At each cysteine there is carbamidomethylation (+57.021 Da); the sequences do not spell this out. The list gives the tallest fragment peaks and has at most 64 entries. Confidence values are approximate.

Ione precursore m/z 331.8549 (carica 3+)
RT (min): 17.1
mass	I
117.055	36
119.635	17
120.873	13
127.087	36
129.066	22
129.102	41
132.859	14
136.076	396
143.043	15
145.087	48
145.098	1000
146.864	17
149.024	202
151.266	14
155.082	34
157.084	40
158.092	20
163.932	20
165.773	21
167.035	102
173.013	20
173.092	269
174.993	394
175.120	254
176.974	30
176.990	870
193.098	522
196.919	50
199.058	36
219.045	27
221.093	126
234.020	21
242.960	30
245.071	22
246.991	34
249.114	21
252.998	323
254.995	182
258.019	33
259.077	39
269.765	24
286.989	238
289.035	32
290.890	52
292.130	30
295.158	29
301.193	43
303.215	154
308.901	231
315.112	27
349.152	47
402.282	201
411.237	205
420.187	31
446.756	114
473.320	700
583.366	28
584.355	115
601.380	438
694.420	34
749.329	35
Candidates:
* TAGYQAVKR, 0.99
Modified residues: none | Molecular formula: C43H72N14O13 | Calculated mass: 992.5403 Da | Error: +2.6 ppm | Cleavages seen: 7 of 8 | Protein: Sentrin-specific protease 1 (SENP1, Q9P0U3) | Species: Homo sapiens | Observed mass: 992.543 Da
Explained peaks:
129.066,AG internal
136.076,Imm-Y
145.098,a2
155.082,b2-H2O
158.092,y1-NH3
173.092,b2
175.120,y1
193.098,GY-CO internal
221.093,GY internal
292.130,YQ internal
301.193,y5++
303.215,y2
349.152,GYQ internal
402.282,y3
411.237,y7++
420.187,AGYQ internal
446.756,y8++
473.320,y4
584.355,y5-NH3
601.380,y5

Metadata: Sample: Homo sapiens. Proteolysis: trypsin. Fragmentation method: HCD.